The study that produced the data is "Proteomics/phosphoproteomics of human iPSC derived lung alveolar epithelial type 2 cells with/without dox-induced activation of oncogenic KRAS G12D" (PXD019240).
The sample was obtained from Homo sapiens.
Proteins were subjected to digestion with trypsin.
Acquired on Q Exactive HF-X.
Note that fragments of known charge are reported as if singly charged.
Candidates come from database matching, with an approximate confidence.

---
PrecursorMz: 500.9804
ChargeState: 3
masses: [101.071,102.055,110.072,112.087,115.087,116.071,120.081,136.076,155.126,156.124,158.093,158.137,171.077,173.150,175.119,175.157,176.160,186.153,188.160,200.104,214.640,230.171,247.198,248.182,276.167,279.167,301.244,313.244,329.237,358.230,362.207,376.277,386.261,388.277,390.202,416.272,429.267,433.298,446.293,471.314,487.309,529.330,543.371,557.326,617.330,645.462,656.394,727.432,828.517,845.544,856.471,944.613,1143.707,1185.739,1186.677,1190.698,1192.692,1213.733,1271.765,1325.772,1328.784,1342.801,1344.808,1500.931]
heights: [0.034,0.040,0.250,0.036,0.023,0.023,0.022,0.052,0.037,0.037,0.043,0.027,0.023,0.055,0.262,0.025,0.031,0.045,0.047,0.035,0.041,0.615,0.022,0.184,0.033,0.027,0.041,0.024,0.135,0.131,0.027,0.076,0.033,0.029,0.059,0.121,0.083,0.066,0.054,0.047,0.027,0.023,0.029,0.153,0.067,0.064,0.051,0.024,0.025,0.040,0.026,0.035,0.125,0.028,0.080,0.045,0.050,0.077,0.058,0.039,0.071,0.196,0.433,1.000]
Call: (+229.16)-QAQVAEK(+229.16)LR
Assignment confidence: 99%
Not ruled out: none
Modified residues: a TMT 6/10/11-plex tag on the N-terminus and a TMT 6/10/11-plex tag on K7; Elemental formula: C60[13C]8H119N17[15N]2O18; Monoisotopic mass: 1499.9190 Da; Mass error: +0.3 ppm; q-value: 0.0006; Source protein: ADP-ribosylation factor GTPase-activating protein 2 (ARFGAP2, Q8N6H7); Species: Homo sapiens; Measured neutral mass: 1499.919 Da
Explained peaks: y1 +R at 175.119; y3 +K(+229.16)L at 645.462; y5 +AE at 845.544; y6 +V at 944.613; y8 +AQ at 1143.707; b1 +(+229.16)-Q at 358.230; b2 +A at 429.267; b3 +Q at 557.326; b4 +V at 656.394; b5 +A at 727.432; b6 +E at 856.471; b7 +K(+229.16) at 1213.733; y1-NH3 at 158.093; y5-NH3 at 828.517; a3 at 529.330; a7 at 1185.739; p at 1500.931; imm Q at 101.071; imm E at 102.055; imm R-NH3 at 112.087; intact tag at 230.171